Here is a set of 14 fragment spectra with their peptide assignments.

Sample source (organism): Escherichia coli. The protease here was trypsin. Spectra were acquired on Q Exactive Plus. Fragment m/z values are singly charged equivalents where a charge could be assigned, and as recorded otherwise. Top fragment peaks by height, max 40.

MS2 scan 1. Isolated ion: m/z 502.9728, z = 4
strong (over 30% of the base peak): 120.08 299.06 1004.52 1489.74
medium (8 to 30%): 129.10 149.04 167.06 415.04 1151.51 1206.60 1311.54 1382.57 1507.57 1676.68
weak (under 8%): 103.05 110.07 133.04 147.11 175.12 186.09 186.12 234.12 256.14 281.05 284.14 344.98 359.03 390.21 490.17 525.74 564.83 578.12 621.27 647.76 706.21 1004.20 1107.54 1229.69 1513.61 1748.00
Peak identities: 175.12 y1; 390.21 y3; 525.74 y8++; 1151.51 y9; 1311.54 y10; 1382.57 y11; 1513.61 y12; 1676.68 y13; 621.27 y15+++; 647.76 y10-NH3++; 120.08 F immonium; 133.04 C(cam) immonium
Candidate: FGKYMAC[Carbamidomethyl]TNEEC[Carbamidomethyl]KNTR - near certain

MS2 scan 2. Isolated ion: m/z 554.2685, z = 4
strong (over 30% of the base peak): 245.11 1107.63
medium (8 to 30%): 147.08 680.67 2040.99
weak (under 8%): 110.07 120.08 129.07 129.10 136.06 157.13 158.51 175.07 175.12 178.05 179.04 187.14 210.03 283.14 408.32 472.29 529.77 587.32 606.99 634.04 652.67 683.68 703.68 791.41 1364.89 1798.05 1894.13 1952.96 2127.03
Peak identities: 175.12 y1; 472.29 y4; 587.32 y5; 791.41 y7; 1952.96 y18; 680.67 y19+++; 2127.03 y20; 175.07 b2; 147.08 a2; 120.08 F immonium
Candidate: SSSANASRDGKTNFGFDTVPR - very likely

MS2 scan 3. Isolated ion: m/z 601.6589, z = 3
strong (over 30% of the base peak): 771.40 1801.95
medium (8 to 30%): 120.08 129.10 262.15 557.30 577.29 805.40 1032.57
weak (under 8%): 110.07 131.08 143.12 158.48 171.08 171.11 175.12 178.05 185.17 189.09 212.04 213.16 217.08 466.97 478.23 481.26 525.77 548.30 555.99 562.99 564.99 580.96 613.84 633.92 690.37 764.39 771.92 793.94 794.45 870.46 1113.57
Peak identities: 175.12 y1; 262.15 y2; 478.23 y4; 577.29 y5; 690.37 y6; 805.40 y7; 1032.57 y9; 793.94 y14++; 217.08 b2; 771.40 b7; 870.46 b8; 1113.57 b10; 557.30 b10++; 613.84 b11++; 548.30 b10-H2O++; 189.09 a2; 143.12 int(IG-CO); 171.11 int(IG); 185.17 int(IV-CO); 213.16 int(IV)
Candidate: SEIGRLDVKDIVTDSR - near certain

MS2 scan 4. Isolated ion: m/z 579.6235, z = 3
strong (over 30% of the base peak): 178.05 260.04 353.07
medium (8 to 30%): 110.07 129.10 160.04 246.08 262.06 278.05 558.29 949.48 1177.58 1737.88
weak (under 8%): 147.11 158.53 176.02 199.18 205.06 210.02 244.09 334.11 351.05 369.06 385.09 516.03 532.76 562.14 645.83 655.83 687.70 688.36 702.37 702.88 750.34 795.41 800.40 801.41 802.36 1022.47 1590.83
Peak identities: 147.11 y1; 750.34 y6; 949.48 y8; 532.76 y9++; 1177.58 y10; 645.83 y11++; 702.37 y12++; 795.41 y14++; 205.06 b2; 334.11 b3; 129.10 y1-H2O; 558.29 parent-CH4SO+++
Candidate: M[Oxidation]GEIIIDAKC[Carbamidomethyl]ETNVK - very likely

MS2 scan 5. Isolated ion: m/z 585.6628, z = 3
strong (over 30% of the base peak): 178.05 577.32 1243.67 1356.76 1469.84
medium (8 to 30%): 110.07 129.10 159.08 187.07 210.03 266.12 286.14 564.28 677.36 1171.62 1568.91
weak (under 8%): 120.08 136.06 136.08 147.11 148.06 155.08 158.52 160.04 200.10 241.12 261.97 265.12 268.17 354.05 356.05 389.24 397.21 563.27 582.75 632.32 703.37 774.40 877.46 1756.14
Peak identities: 147.11 y1; 1243.67 y11; 1356.76 y12; 1469.84 y13; 1568.91 y14; 187.07 b2; 286.14 b3; 129.10 y1-H2O; 159.08 a2
Candidate: DAVLIADRNAVQDVKK - very likely

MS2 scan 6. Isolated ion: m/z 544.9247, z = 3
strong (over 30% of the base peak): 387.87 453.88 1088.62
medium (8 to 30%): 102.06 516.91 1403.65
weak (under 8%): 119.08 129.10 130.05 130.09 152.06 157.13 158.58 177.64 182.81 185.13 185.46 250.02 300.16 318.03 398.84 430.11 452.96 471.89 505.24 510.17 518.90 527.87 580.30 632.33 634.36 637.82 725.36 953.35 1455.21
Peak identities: 580.30 y9++; 637.82 y10++; 1403.65 y11; 102.06 E immonium
Candidate: TQEDSREWPETVR - very likely

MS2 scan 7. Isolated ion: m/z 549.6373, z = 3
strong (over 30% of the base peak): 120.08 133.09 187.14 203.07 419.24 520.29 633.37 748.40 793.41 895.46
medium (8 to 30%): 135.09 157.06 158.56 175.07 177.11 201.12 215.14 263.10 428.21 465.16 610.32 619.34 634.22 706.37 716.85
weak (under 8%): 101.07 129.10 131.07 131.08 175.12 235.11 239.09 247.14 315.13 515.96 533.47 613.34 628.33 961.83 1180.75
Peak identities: 619.34 y6; 706.37 y7; 793.41 y8; 428.21 b4; 628.33 b6; 129.10 y1-H2O; 610.32 b6-H2O; 201.12 a2; 101.07 Q immonium
Candidate: LDQAISLLSSASSQVK - very likely

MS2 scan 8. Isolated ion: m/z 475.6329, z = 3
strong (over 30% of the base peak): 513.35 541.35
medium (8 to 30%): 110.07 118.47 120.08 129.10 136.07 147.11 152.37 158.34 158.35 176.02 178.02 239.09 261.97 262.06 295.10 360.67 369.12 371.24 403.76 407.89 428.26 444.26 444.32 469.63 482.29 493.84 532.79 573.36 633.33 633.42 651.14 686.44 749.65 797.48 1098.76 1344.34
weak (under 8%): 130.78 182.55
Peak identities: 147.11 y1; 444.32 y4; 573.36 y5; 686.44 y6; 428.26 b4; 541.35 b5; 129.10 y1-H2O; 482.29 b9-H2O++; 513.35 a5; 469.63 parent-H2O+++
Candidate: IRASLPTIELALK - near certain

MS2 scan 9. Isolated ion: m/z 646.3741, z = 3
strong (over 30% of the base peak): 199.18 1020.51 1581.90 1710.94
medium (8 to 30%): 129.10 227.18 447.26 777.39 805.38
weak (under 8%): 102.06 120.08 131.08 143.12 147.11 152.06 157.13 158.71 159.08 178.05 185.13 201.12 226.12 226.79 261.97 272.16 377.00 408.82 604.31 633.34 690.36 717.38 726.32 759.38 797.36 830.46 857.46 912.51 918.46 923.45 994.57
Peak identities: 147.11 y1; 717.38 y7; 830.46 y8; 1581.90 y15; 1710.94 y16; 912.51 y17++; 227.18 b2; 994.57 b9; 129.10 y1-H2O; 201.12 y2-NH3; 199.18 a2; 157.13 int(IA-CO); 185.13 int(IA); 102.06 E immonium
Candidate: LIEPTRGQVLIDGVDIAK - very likely

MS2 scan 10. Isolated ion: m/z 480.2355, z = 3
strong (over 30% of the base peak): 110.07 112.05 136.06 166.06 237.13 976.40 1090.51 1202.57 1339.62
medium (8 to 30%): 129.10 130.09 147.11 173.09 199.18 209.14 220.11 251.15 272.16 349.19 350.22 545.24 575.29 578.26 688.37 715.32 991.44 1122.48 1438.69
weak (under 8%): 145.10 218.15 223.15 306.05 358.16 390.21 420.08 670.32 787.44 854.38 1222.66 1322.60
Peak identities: 147.11 y1; 218.15 y2; 349.19 y3; 578.26 y5; 715.32 y6; 358.16 y6++; 976.40 y8; 545.24 y9++; 1202.57 y10; 1339.62 y11; 670.32 y11++; 237.13 b2; 350.22 b3; 1090.51 b9; 129.10 y1-H2O; 130.09 y1-NH3; 1322.60 y11-NH3; 209.14 a2; 1438.69 parent; 223.15 int(HL-CO); 251.15 int(HL); 110.07 H immonium
Candidate: VHLITC[Carbamidomethyl]HNDMAK - near certain

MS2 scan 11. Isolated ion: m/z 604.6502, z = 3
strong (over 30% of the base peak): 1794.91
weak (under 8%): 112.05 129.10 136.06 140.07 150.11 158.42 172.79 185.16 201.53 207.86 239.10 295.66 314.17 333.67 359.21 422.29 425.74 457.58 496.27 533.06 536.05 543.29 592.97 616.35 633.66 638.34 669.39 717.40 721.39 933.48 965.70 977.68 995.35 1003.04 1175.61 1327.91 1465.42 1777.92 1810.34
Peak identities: 616.35 y6; 717.40 y7; 359.21 y7++; 933.48 y9; 638.34 y13++; 721.39 b7; 129.10 y1-H2O; 295.66 b6-H2O++
Candidate: QASHLALSASETAQRGGK - very likely

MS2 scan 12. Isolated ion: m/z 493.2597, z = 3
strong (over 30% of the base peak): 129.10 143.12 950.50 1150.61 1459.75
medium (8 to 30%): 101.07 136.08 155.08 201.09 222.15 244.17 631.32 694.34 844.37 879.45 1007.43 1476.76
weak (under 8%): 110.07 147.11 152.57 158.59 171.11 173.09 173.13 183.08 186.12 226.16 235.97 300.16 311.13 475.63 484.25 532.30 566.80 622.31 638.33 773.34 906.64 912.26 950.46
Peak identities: 147.11 y1; 244.17 y2; 694.34 y6; 879.45 y8; 950.50 y9; 532.30 y10++; 1150.61 y11; 129.10 y1-H2O; 226.16 y2-H2O; 631.32 y12-NH3++; 183.08 b2-NH3; 311.13 b3-NH3; 638.33 b7-H2O; 101.07 a1; 136.08 Y immonium
Candidate: QAQSLAGKGYETPK - near certain

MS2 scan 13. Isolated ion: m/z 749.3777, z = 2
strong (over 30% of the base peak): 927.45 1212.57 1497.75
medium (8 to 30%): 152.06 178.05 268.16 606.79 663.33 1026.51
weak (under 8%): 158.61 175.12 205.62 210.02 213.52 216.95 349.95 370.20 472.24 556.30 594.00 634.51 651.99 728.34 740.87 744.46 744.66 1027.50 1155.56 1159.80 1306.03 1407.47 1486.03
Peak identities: 175.12 y1; 556.30 y4; 927.45 y8; 1026.51 y9; 1155.56 y10; 1212.57 y11; 606.79 y11++; 663.33 y12++; 472.24 b5; 268.16 b3-H2O; 740.87 parent-NH3++; 1497.75 parent
Candidate: ATLGEVGNAEHMLR - near certain

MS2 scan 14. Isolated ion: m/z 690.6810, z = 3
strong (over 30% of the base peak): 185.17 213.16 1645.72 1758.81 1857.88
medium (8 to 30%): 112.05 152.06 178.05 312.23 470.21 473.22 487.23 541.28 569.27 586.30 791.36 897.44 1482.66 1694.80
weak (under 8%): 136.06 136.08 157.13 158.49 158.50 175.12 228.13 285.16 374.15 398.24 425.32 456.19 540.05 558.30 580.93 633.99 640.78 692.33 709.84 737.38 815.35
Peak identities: 175.12 y1; 640.78 y11++; 1482.66 y13; 1645.72 y14; 1758.81 y15; 1857.88 y16; 213.16 b2; 312.23 b3; 1694.80 y15-CH4SO; 185.17 a2; 136.08 Y immonium
Candidate: IVVIYTTGSQATM[Oxidation]DERNR - very likely